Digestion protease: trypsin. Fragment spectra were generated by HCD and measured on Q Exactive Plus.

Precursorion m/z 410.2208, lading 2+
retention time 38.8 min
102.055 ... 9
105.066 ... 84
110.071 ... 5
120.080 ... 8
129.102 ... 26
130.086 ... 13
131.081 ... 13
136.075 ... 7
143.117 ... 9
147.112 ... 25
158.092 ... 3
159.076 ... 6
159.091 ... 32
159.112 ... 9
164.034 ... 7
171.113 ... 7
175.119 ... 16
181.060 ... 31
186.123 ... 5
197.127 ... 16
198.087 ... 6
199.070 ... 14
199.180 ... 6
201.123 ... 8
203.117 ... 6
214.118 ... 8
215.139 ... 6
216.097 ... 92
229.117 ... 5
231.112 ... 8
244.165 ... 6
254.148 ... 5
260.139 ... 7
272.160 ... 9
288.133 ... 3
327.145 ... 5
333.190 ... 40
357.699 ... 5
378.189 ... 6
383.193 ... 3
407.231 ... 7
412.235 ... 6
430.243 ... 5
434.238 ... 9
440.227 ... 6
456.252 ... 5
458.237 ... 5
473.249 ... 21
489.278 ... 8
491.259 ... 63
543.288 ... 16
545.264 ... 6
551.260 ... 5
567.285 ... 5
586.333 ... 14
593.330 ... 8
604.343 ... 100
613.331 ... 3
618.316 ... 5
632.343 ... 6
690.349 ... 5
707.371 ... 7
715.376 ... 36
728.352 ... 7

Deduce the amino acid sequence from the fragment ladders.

Precursor m/z = 410.2208, charge = 2+, neutral mass = 818.427 Da.

Take water plus a proton (19.018) as the start and read the y series from the C-terminus:
y1 147.112: +128.094 = K
y2 333.190: +186.078 = W
y3 434.238: +101.048 = T
y4 491.259: +57.021 = G
y5 604.343: +113.084 = L/I
Last y -> MH+ (whole peptide): 215.09 = maybe N + T, or Q + S; order not shown

The steps fix [215.09 Da]LGTWK, where a mass stands for residues that they leave open. L is written for L/I.

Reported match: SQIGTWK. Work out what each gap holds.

The gap of 215.09 is SQ, calculated 215.091.
Calculated mass 818.429 Da; observed 818.427 Da.

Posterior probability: 99%
Annotation:
- y1-H2O, 129.102
- y1-NH3, 130.086
- int GT-CO, 131.081
- int IG-CO, 143.117
- y1, 147.112
- int GT, 159.076
- W immonium, 159.091
- int IG, 171.113
- b2-H2O, 198.087
- b2-NH3, 199.070
- b2, 216.097
- int IGT-H2O, 254.148
- int TW-CO, 260.139
- int IGT, 272.160
- int TW, 288.133
- y2, 333.190
- y6-H2O(2+), 357.699
- y3, 434.238
- int IGTW, 458.237
- y4-H2O, 473.249
- y4, 491.259
- y5-H2O, 586.333
- y5, 604.343
- y6-NH3, 715.376